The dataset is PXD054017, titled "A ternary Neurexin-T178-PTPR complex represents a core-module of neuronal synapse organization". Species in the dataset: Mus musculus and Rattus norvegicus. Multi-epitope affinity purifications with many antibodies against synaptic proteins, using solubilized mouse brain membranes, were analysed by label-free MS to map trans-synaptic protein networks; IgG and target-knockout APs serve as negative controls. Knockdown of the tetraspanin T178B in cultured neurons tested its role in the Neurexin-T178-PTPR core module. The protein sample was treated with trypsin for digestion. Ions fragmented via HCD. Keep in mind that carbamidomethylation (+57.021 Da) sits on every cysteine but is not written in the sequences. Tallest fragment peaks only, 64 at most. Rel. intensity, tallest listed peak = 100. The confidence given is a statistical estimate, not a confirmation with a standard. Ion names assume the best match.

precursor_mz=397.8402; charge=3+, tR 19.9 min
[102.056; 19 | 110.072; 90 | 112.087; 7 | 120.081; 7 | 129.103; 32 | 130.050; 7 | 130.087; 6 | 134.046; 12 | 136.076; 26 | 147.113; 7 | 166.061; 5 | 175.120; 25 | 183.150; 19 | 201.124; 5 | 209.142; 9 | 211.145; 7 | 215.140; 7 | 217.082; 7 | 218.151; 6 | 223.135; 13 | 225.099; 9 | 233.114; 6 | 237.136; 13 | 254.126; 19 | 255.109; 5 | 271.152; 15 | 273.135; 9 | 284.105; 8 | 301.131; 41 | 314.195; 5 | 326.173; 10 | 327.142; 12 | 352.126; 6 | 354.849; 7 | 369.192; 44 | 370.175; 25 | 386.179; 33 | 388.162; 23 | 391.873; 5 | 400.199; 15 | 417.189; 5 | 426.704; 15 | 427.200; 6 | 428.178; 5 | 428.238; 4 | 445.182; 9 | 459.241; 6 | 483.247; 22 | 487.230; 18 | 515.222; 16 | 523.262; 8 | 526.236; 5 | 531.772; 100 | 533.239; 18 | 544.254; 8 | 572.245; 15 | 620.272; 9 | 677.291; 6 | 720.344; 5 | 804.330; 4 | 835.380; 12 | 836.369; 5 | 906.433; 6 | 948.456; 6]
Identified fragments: {"imm E": 102.056, "imm H": 110.072, "imm R-NH3": 112.087, "y1": 134.046, "imm Y": 136.076, "y2": 233.114, "b2-NH3": 254.126, "b2": 271.152, "y3": 370.175, "b3": 386.179, "SYH internal": 388.162, "YHV internal": 400.199, "GSYH internal": 445.182, "a4": 487.230, "b4": 515.222, "y4": 533.239, "b5": 572.245, "y5": 620.272, "y6": 677.291, "b7-H2O": 804.330}
Potential peptides:
- NRDEGSYHVD: firm
Modified residues: none
Formula: C48H70N16O20
Calculated mass: 1190.4952 Da
Precursor error: +3.0 ppm
Matched intensity: 41%
Backbone bonds with an ion: 8 of 9
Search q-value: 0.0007
Measured neutral mass: 1190.499 Da
Cleavage: one end was not made by the enzyme
Residues whose order the peaks leave open: N1-R2